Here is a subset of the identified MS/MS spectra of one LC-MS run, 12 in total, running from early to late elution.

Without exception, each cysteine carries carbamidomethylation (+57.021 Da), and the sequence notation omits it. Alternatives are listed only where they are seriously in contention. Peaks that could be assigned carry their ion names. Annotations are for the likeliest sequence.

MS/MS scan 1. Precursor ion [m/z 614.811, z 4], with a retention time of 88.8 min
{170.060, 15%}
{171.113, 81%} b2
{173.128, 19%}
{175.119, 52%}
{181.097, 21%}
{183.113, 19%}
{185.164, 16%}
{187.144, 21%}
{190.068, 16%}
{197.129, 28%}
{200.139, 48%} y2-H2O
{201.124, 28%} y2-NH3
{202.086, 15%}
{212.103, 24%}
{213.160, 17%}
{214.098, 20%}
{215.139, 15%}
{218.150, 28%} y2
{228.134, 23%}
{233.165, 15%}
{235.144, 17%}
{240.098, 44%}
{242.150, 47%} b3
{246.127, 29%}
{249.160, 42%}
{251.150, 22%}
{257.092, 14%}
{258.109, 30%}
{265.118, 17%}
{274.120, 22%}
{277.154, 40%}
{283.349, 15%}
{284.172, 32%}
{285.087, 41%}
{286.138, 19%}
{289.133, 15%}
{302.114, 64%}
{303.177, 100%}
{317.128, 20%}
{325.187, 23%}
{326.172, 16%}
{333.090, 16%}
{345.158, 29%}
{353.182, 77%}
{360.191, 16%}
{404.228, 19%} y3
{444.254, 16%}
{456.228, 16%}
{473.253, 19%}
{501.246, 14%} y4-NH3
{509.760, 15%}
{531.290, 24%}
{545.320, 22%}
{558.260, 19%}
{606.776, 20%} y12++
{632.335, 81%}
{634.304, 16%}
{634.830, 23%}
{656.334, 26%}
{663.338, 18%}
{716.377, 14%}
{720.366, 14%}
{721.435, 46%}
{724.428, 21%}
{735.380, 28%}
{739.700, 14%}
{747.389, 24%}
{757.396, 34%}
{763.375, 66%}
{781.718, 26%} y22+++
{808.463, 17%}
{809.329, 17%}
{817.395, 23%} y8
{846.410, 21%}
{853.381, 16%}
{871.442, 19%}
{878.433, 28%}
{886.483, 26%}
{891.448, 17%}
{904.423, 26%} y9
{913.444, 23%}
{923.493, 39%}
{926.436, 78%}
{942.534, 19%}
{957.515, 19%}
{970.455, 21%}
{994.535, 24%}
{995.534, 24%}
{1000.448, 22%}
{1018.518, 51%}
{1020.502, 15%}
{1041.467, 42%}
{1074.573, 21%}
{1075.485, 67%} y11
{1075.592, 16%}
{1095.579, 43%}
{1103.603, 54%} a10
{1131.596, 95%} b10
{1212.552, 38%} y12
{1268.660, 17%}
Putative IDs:
1. IGALFRPDNFIHGNSGAGNNWAK (90%)
Mods: none; Formula: C110H162N34O31; Share of listed intensity explained: 21%; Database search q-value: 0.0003; Source protein: Tubulin beta chain (TUB, E6ZF69); Residues: 81-103

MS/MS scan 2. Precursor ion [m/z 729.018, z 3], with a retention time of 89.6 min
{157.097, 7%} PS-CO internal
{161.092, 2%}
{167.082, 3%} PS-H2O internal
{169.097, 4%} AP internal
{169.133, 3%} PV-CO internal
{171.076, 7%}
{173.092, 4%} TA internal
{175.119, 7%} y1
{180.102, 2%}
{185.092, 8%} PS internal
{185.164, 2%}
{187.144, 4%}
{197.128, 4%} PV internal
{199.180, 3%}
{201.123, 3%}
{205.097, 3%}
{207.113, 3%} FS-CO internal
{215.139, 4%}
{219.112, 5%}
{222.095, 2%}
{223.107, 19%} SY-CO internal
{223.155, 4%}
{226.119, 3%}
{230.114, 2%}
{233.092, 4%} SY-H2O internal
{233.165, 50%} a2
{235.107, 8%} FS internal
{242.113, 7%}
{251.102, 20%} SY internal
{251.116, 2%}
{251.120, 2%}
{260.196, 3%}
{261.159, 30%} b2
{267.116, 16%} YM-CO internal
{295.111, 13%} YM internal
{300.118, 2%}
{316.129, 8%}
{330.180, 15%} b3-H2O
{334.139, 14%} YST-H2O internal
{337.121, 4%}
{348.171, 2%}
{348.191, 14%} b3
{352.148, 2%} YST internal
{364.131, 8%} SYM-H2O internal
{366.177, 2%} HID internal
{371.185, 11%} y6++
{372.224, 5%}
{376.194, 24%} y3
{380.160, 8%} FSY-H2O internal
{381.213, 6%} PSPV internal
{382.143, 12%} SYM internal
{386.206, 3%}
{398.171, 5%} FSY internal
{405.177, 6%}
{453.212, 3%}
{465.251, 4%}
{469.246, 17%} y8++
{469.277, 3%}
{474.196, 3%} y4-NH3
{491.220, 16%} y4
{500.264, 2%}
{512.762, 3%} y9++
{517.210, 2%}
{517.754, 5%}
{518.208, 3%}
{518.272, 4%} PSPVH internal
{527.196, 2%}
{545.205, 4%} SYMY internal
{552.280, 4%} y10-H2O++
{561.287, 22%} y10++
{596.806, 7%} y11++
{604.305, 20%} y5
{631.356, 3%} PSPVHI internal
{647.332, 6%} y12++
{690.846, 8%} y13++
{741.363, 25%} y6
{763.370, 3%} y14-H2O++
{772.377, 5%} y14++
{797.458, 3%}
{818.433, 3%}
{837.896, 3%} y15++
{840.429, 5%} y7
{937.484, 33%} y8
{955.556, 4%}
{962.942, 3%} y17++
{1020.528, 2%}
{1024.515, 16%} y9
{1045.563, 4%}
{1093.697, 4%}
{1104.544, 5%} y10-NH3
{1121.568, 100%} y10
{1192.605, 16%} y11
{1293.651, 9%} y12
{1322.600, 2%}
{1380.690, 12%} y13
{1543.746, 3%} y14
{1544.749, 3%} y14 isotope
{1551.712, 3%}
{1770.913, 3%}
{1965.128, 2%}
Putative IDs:
1. LFSYMYSTAPSPVHIDNSR (99%)
Mods: none; Formula: C98H145N25O30S; Share of listed intensity explained: 82%; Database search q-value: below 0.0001

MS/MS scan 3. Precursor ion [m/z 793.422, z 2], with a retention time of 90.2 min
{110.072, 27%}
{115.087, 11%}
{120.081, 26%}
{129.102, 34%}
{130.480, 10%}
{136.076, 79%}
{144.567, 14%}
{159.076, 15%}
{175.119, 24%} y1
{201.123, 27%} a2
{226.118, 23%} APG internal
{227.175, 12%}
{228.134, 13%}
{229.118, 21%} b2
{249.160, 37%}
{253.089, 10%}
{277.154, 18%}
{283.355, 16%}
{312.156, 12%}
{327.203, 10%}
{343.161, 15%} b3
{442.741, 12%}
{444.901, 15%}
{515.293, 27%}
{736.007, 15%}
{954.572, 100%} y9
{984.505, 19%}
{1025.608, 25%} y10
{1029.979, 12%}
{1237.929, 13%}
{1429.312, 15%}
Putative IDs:
1. DLNAM[+15.9949]APGLTIQAVR (90%)
Mods: oxidation on M5; Formula: C67H116N20O22S; Share of listed intensity explained: 33%; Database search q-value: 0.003; Source protein: Erlin-1 (erlin1, A0A8C4DJ37); Residues: 157-171

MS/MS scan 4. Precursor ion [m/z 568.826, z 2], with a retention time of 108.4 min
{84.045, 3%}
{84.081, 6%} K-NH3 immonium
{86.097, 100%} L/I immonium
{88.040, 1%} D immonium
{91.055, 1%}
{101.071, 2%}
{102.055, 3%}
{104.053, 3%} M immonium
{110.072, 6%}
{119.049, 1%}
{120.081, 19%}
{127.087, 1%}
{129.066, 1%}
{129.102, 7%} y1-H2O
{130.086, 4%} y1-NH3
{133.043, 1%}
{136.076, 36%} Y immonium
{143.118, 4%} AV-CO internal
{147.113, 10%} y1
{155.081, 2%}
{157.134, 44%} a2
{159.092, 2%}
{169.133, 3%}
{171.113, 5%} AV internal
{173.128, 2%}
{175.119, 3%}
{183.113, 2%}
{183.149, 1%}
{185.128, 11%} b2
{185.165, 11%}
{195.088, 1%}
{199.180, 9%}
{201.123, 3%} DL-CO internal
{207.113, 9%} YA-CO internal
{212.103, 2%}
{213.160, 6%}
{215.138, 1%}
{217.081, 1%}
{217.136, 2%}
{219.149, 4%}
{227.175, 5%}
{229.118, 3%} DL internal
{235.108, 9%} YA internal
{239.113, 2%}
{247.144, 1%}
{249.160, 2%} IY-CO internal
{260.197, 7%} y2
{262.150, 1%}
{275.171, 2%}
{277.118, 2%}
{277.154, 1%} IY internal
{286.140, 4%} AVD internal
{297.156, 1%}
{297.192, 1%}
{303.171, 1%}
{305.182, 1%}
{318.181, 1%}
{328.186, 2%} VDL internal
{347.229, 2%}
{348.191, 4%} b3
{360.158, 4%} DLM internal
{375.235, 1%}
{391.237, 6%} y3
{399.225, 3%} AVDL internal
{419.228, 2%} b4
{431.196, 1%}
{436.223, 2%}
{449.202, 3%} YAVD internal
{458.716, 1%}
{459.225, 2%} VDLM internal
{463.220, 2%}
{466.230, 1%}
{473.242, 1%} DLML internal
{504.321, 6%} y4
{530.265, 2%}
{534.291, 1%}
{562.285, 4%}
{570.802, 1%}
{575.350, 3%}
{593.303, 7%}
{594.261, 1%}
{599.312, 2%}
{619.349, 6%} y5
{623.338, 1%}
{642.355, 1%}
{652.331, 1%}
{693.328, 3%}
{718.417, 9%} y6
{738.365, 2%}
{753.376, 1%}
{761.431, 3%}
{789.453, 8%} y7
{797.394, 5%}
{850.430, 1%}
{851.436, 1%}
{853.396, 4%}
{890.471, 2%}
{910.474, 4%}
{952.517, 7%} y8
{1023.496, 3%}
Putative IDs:
1. AIYAVDLMLK (99%)
Mods: none; Formula: C53H89N11O14S; Share of listed intensity explained: 66%; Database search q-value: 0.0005; Source protein: Tubulin tyrosine ligase-like family, member 12 (ttll12, A0A8C4GVS1); Residues: 569-578

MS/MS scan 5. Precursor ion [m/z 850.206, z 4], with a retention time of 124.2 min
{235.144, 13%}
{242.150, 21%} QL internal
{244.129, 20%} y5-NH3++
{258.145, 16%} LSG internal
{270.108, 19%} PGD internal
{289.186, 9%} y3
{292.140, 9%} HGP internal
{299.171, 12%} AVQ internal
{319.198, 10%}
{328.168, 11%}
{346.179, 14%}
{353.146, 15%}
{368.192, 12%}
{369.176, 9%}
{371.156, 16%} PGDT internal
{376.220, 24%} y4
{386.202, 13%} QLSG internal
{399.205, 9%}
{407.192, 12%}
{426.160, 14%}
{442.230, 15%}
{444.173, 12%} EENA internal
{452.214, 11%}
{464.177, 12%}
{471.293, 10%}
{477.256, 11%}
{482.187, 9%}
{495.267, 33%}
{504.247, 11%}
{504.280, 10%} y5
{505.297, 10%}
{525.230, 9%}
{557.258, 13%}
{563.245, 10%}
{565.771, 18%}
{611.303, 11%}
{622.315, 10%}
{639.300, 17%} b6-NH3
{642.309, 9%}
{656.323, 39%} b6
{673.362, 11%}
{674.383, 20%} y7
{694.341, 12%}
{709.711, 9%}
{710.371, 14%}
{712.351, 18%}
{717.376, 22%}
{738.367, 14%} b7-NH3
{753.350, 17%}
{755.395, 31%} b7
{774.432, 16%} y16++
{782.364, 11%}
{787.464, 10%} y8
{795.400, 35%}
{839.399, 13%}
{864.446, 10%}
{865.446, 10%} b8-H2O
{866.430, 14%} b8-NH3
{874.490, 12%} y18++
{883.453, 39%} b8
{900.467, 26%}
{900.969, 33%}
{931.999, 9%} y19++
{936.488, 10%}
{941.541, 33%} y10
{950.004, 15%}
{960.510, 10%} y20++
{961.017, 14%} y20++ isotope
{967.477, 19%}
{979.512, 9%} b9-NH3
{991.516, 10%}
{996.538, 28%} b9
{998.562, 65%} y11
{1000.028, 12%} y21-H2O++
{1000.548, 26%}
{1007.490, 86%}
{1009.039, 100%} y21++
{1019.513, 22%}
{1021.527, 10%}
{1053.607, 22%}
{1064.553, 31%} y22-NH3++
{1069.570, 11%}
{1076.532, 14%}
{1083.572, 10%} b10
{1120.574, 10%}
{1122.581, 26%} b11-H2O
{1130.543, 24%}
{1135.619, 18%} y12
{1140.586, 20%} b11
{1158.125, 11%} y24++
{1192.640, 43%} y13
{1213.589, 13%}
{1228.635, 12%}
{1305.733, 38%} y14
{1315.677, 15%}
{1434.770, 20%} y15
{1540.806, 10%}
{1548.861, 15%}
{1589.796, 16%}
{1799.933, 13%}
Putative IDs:
1. VLEENAVQLSGIQPGDTVLELGHGPGLGLQSAAK (99%)
Mods: none; Formula: C148H245N41O50; Share of listed intensity explained: 49%; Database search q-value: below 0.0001; Source protein: Zgc:194242 (A0A8C4HMD3); Residues: 33-66

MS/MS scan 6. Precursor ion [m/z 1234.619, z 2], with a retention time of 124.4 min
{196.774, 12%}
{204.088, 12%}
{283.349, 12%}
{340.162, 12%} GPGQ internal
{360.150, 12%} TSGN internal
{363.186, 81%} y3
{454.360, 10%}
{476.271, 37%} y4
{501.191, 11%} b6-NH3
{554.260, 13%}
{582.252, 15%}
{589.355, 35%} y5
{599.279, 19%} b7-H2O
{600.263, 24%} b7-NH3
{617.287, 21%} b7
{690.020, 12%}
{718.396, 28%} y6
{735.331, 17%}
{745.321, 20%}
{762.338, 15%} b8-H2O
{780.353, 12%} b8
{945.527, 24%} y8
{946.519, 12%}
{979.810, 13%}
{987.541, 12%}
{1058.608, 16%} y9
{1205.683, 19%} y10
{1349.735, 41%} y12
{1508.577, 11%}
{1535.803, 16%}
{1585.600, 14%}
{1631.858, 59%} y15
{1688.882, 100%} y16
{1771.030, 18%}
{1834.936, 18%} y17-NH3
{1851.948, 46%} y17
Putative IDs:
1. GTTSGNVYGPGQGSFLNIELISEK (90%)
Mods: none; Formula: C108H170N28O38; Share of listed intensity explained: 74%; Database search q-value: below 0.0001; Source protein: Dihydropyrimidine dehydrogenase [NADP(+)] (dpydb, A0A8C4DAH5); Residues: 590-613

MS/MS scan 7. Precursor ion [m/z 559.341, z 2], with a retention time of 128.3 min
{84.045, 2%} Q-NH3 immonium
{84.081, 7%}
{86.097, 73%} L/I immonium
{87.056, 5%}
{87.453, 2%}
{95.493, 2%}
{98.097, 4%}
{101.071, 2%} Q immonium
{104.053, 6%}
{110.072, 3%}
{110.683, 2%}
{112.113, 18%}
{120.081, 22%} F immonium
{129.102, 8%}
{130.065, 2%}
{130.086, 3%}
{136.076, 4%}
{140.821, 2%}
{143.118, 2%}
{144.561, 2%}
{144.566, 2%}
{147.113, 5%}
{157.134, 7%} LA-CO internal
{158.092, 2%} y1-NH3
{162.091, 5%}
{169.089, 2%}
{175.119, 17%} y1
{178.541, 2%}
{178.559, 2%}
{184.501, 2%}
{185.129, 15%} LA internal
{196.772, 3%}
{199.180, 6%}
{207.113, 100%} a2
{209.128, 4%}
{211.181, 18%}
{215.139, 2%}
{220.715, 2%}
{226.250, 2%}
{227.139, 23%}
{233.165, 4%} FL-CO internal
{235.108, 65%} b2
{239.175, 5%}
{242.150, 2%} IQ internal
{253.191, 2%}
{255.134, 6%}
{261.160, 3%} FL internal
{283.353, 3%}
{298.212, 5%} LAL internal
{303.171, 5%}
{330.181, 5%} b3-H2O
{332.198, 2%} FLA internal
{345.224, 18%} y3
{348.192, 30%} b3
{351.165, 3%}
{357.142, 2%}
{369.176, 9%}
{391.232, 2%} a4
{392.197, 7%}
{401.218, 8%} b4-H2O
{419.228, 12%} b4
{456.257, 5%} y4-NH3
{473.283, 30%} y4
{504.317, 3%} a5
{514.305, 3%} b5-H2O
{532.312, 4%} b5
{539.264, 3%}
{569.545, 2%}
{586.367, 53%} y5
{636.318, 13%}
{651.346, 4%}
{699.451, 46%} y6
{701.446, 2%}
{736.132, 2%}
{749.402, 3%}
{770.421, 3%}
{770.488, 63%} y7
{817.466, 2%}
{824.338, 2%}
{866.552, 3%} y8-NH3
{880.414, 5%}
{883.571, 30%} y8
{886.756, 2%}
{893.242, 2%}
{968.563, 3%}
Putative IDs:
1. SFLALIQGIR (99%)
Mods: none; Formula: C52H88N14O13; Share of listed intensity explained: 73%; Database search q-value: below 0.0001; Source protein: Vitellogenin domain-containing protein (mttp, A0A8C4DHA7); Residues: 359-368

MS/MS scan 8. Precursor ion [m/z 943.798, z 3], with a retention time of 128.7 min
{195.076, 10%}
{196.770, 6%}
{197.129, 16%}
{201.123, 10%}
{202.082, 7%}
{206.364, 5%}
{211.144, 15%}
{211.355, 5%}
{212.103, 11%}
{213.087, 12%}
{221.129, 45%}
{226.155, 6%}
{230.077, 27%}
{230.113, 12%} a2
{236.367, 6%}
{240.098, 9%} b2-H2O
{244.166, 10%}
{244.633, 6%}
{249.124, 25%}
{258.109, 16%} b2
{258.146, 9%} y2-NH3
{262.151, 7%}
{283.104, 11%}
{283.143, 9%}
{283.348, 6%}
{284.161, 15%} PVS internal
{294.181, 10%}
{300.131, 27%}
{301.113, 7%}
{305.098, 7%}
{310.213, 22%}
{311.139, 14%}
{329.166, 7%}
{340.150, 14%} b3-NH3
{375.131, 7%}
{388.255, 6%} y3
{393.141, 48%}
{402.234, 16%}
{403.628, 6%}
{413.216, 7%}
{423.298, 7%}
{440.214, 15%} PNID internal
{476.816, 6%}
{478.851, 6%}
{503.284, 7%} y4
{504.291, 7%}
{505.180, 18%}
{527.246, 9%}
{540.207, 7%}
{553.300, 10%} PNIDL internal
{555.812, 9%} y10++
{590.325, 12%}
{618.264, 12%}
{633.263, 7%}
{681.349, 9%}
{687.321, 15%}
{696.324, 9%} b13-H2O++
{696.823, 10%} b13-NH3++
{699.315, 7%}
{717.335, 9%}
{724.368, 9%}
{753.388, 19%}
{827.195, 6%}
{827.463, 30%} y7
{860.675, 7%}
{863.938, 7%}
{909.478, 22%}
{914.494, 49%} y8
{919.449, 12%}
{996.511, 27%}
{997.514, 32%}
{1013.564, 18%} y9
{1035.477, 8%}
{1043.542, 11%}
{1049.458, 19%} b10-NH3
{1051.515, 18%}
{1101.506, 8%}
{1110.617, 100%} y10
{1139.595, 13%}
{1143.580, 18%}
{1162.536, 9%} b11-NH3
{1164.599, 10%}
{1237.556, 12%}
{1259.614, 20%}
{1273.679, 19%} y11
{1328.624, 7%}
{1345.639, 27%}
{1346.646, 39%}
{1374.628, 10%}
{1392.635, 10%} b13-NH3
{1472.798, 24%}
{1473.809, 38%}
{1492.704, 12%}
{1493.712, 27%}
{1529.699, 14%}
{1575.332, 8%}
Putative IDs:
1. QEVADTADHVLETFYPVSPNIDLQK (90%)
Mods: none; Formula: C126H193N31O43; Share of listed intensity explained: 28%; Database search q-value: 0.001; Source protein: Large ribosomal subunit protein mL37 (mrpl37, A0A8P4KLZ7); Residues: 256-280

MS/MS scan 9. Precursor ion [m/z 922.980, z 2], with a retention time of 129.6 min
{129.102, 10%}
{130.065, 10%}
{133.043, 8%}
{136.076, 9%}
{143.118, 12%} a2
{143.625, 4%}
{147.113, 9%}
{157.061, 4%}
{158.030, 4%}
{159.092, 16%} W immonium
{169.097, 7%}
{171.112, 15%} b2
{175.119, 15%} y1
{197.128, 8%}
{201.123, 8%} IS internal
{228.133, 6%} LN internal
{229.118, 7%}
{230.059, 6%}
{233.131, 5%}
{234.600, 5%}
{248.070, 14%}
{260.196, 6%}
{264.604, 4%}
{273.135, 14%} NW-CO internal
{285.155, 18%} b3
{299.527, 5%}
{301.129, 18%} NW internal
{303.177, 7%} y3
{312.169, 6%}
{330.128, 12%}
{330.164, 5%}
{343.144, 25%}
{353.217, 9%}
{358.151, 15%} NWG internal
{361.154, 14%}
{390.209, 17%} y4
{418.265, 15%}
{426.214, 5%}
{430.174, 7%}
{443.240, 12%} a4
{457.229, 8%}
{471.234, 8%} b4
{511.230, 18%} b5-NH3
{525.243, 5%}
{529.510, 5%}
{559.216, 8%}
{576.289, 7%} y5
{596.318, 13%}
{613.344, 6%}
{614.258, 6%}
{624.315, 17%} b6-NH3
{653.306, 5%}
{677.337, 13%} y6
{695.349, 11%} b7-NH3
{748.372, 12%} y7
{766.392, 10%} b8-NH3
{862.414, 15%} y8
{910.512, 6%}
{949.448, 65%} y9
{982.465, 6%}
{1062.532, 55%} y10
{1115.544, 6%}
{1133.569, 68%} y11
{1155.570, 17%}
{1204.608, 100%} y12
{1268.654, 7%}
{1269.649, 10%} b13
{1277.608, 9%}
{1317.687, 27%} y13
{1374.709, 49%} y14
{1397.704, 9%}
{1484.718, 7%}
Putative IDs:
1. GLNWGIAAISNATWSGAR (90%)
Mods: none; Formula: C82H125N25O24; Share of listed intensity explained: 65%; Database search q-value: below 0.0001; Source protein: Sulfite oxidase (suox, A0A8C4EDH6); Residues: 290-307

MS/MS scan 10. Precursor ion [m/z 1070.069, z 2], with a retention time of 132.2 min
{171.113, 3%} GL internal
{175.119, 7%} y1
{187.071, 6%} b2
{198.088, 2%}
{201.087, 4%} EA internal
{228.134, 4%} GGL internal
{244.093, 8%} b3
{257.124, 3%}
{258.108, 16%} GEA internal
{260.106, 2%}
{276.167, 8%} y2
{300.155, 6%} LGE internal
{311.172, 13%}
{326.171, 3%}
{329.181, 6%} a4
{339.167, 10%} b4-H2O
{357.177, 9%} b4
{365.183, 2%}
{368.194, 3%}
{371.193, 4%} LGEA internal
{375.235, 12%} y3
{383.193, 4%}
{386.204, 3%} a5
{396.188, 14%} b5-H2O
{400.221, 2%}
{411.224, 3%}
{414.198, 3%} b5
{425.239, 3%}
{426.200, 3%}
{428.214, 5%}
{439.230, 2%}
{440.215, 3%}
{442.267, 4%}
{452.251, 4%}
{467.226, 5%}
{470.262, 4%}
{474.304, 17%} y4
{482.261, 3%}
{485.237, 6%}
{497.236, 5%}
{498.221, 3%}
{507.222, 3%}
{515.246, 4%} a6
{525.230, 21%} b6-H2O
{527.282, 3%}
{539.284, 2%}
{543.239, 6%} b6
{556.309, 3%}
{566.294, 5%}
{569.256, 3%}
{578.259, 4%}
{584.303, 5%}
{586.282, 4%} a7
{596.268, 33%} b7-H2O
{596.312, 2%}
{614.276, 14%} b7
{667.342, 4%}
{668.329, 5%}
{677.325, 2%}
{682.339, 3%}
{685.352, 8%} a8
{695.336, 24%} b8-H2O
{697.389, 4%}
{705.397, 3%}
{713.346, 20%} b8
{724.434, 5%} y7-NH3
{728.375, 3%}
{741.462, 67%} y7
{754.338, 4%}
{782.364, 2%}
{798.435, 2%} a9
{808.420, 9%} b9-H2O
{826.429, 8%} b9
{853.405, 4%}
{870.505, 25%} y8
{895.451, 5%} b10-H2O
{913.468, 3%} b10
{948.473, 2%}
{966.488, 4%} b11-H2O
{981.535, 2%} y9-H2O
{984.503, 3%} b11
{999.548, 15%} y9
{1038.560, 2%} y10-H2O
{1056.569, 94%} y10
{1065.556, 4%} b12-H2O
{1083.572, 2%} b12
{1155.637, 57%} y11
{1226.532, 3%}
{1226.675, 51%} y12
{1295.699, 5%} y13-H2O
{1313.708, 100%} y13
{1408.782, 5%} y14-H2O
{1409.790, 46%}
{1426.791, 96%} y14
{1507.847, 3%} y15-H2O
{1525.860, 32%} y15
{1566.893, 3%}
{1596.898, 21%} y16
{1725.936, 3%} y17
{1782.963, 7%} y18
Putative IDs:
1. EGGLGEAVLSAVGEEPGIVVTR (99%)
Mods: none; Formula: C92H155N25O33; Share of listed intensity explained: 81%; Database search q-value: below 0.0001; Source protein: Transketolase (tktb, A0A8C4HB22); Residues: 569-590

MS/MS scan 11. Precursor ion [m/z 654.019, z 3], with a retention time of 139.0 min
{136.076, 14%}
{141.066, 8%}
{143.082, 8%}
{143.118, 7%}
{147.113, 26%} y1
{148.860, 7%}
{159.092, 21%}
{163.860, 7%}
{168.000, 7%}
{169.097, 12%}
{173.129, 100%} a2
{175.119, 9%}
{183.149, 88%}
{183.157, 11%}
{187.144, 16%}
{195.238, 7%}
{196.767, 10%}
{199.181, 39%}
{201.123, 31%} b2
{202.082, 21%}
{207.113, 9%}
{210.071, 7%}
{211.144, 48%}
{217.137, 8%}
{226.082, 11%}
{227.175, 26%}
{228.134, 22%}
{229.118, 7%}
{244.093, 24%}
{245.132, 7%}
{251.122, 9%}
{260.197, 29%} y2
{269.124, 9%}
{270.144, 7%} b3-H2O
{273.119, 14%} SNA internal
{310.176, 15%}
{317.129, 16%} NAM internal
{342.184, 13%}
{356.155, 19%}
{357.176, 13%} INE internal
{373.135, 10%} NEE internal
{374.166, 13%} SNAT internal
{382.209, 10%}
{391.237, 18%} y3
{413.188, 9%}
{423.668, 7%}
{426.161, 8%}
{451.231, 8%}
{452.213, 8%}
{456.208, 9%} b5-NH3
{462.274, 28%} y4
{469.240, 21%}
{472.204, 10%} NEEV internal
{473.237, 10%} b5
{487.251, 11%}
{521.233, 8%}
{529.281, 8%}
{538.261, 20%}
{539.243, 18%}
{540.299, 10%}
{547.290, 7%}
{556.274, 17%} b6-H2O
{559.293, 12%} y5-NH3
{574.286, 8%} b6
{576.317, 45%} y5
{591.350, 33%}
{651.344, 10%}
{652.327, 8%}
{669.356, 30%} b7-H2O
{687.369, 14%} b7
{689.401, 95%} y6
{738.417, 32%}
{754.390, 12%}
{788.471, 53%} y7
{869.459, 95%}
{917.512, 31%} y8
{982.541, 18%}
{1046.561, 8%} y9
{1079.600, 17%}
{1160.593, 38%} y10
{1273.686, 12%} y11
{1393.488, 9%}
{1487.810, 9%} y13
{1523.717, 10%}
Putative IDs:
1. SLSNATIINEEVLNAMLK (99%)
Mods: none; Formula: C84H146N22O29S; Share of listed intensity explained: 43%; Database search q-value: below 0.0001; Source protein: Signal recognition particle 54 kDa protein (srp54, A0A8C4NPV1); Residues: 16-33

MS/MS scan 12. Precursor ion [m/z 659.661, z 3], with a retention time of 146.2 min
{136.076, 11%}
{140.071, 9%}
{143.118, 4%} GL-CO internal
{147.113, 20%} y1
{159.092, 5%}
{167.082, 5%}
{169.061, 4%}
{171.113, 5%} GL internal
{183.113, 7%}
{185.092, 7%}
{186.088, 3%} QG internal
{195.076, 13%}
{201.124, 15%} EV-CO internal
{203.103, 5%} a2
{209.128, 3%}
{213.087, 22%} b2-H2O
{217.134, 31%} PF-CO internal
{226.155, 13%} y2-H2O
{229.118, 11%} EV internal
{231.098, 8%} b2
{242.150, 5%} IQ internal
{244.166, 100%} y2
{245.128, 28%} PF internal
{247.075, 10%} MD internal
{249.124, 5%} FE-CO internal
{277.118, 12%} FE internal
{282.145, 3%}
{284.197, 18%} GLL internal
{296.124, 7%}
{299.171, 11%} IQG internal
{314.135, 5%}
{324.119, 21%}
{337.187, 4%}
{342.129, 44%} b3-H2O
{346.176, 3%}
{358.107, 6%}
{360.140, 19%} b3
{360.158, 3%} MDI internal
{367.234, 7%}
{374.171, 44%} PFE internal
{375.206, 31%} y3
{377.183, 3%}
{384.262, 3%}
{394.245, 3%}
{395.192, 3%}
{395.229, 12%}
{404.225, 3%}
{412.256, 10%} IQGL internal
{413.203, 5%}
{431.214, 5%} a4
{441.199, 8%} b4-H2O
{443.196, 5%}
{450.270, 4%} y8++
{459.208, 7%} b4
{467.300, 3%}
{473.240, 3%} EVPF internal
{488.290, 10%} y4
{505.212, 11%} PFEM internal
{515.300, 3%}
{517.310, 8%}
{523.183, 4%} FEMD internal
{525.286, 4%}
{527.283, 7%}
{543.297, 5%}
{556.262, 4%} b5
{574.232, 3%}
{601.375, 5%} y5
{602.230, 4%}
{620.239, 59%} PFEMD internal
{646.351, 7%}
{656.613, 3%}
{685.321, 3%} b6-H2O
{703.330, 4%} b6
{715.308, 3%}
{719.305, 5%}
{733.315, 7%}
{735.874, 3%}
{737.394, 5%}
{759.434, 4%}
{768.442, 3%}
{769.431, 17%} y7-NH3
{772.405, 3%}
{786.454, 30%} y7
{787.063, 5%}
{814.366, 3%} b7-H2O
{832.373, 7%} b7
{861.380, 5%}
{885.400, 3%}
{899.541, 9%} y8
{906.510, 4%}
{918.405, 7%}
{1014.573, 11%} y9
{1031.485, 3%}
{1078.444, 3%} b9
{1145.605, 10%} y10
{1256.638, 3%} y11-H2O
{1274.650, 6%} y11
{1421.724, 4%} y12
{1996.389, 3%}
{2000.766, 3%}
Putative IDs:
1. ETEVPFEMDIQGLLMPK (99%)
Mods: none; Formula: C88H141N19O28S2; Share of listed intensity explained: 72%; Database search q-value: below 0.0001

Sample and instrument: Organism of origin: Dicentrarchus labrax. Conditions of this sample: material: liver; time: 85 days of feeding. Protease: trypsin. The mass spectrometer used for acquisition was Q Exactive.